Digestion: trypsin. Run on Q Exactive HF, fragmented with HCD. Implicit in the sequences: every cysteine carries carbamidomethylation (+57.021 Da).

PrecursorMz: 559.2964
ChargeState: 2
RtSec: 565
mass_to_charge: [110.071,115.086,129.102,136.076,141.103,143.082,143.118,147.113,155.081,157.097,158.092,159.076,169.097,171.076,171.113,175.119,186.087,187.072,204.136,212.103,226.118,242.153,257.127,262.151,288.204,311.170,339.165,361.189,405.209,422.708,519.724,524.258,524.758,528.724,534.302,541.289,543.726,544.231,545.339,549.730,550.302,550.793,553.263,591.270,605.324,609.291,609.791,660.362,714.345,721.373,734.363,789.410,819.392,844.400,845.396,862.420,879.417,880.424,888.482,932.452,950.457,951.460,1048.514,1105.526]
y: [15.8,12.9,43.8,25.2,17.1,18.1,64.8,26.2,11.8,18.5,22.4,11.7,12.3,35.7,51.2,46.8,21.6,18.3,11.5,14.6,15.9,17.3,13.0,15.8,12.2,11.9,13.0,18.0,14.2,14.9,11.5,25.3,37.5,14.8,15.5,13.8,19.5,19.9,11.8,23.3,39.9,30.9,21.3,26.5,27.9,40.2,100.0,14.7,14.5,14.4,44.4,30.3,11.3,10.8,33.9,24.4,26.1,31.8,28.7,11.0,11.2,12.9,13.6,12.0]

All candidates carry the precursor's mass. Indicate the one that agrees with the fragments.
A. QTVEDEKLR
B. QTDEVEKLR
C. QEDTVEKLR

A, sequence QTVEDEKLR. Match counts for b and y ions: 6 for A, 4 for B and 3 for C.

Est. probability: 99%
Peak annotations: 158.09 = y1-NH3, 175.12 = y1, 212.10 = b2-H2O, 288.20 = y2, 311.17 = b3-H2O, 545.34 = y4, 660.36 = y5, 789.41 = y6, 888.48 = y7